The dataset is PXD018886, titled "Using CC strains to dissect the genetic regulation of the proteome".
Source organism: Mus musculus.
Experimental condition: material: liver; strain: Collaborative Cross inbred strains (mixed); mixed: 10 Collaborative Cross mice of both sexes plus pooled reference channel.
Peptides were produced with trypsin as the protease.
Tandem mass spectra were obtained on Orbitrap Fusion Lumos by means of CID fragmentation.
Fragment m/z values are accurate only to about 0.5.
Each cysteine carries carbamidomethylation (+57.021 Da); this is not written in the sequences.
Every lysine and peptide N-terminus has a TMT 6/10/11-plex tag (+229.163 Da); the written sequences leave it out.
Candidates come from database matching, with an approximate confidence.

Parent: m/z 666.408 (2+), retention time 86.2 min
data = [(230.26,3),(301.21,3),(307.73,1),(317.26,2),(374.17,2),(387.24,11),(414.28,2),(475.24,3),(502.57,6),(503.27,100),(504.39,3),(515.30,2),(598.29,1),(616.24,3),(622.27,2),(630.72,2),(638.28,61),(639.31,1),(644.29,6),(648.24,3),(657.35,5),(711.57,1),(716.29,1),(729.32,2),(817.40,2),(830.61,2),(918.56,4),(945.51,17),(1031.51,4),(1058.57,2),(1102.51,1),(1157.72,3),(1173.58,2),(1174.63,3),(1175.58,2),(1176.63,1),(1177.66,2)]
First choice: ALTTITDLVR
Chance of being right: 99%
Calculated mass: 1330.8023 Da
Matched intensity: 21%
Bonds covered: 7 of 9
Neutral mass: 1330.801 Da
Residues the ladder does not order: I5-D7
Fragment assignments: 387.24 -> y3, 918.56 -> y8, 1031.51 -> y9, 301.21 -> b1, 414.28 -> b2, 515.30 -> b3, 616.24 -> b4, 945.51 -> b7, 1058.57 -> b8, 1157.72 -> b9, 657.35 -> precursor-H2O++